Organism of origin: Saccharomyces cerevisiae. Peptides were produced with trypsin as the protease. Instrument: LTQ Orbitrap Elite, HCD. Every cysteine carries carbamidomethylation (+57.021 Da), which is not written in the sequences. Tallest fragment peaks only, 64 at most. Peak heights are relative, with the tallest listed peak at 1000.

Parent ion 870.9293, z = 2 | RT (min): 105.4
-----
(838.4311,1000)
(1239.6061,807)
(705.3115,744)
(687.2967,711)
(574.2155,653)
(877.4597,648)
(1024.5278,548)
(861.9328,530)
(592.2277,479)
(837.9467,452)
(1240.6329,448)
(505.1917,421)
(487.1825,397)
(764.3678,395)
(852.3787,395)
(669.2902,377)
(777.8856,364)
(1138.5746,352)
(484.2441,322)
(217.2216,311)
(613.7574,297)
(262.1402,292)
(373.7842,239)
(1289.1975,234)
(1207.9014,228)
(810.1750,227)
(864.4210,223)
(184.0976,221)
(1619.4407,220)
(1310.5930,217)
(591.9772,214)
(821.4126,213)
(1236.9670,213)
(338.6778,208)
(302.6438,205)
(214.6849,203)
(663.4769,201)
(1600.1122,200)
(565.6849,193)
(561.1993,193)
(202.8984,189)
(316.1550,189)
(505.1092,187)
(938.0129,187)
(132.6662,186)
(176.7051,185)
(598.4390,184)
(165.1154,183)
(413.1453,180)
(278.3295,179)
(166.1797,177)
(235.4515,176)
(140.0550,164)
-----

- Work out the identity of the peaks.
  262.1402	y2
764.3678	y6
877.4597	y7
1024.5278	y8
1138.5746	y9
1239.6061	y10
777.8856	y12++
821.4126	y13++
864.4210	b7
484.2441	b4-H2O
861.9328	parent-H2O++

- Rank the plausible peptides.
  VSSK[Succinyl]TNFLNM[Oxidation]QIDK
P(correct): 99%

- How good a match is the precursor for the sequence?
  The error is +2.3 ppm relative to the theoretical m/z of 870.9273.

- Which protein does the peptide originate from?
  Probable 2-methylcitrate dehydratase (PDH1, Q12428), residues 495 to 508.

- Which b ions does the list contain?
  b7.

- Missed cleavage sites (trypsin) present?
  It has none.